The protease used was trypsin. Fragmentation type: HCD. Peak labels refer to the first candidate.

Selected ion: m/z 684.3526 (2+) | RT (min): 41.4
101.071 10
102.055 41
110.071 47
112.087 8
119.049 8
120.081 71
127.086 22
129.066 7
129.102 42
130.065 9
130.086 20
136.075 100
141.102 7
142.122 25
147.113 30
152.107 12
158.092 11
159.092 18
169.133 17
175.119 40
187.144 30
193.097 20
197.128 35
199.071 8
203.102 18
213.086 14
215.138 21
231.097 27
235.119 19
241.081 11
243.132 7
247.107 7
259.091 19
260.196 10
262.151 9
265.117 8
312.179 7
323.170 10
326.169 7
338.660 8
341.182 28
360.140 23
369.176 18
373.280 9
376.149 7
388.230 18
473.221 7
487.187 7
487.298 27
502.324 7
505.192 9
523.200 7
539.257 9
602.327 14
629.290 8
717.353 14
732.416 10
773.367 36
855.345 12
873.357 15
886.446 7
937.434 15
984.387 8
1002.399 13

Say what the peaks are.
- 147.113: y1 +K
- 260.196: y2 +L
- 373.280: y3 +L
- 502.324: y4 +E
- 732.416: y6 +TE
- 215.138: b2 +LT
- 473.221: b4 +EE
- 129.102: y1-H2O
- 130.086: y1-NH3
- 197.128: b2-H2O
- 326.169: b3-H2O
- 187.144: a2
- 360.140: int. TEE
- 523.200: int. TEEY
- 102.055: immonium E
- 136.075: immonium Y

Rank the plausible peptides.
LTEEYTEELLK
How sure: 99%
Alternative assignments: none close

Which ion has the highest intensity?
The ion at m/z 136.075 is immonium Y, corresponding to the immonium ion of tyrosine.

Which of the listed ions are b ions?
b2 and b4.

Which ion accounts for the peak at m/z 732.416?
The peak at m/z 732.416 is assigned to y6, which represents the last 6 residues (TEELLK), charge 1+.

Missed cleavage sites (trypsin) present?
No, none.